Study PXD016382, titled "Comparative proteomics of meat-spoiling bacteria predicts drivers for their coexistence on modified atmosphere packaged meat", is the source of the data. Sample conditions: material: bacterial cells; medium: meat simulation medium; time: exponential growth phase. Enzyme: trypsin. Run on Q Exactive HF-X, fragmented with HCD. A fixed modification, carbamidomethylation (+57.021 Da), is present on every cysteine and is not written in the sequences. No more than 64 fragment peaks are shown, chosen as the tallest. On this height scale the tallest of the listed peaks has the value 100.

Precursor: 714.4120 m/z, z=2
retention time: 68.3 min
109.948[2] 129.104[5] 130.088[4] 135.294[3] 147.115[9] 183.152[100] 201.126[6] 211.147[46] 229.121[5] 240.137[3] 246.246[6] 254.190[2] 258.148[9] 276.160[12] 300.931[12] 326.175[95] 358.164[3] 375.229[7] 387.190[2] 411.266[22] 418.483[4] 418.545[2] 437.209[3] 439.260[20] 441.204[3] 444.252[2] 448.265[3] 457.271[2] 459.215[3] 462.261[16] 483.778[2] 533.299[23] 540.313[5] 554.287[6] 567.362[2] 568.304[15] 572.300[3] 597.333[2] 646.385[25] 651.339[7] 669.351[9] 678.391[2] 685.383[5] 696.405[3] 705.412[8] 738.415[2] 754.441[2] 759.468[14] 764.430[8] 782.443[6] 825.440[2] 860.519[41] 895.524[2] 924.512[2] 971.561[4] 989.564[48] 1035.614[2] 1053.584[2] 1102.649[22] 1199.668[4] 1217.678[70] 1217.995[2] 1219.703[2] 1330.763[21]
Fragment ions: 147.115 y1 +K; 276.160 y2 +E; 375.229 y3 +V; 462.261 y4 +S; 533.299 y5 +A; 646.385 y6 +I; 759.468 y7 +I; 860.519 y8 +T; 989.564 y9 +E; 1102.649 y10 +I; 1217.678 y11 +D; 1330.763 y12 +L; 211.147 b2 +PL; 326.175 b3 +D; 439.260 b4 +I; 568.304 b5 +E; 669.351 b6 +T; 782.443 b7 +I; 895.524 b8 +I; 129.104 y1-H2O; 130.088 y1-NH3; 258.148 y2-H2O; 444.252 y4-H2O; 971.561 y9-H2O; 1199.668 y11-H2O; 651.339 b6-H2O; 764.430 b7-H2O; 183.152 a2; 411.266 a4; 540.313 a5; 754.441 a7; 705.412 prec-H2O²⁺; 201.126 int(LD-CO); 229.121 int(LD); 358.164 int(DIE); 387.190 int(ASVE); 457.271 int(IETI); 459.215 int(DIET)
Suggested sequence: PLDIETIIASVEK
Estimated confidence: 0.99
Modified residues: none
Precursor error: +12.3 ppm
Bond coverage: 12 of 12
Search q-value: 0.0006
Termini: one end was not made by the enzyme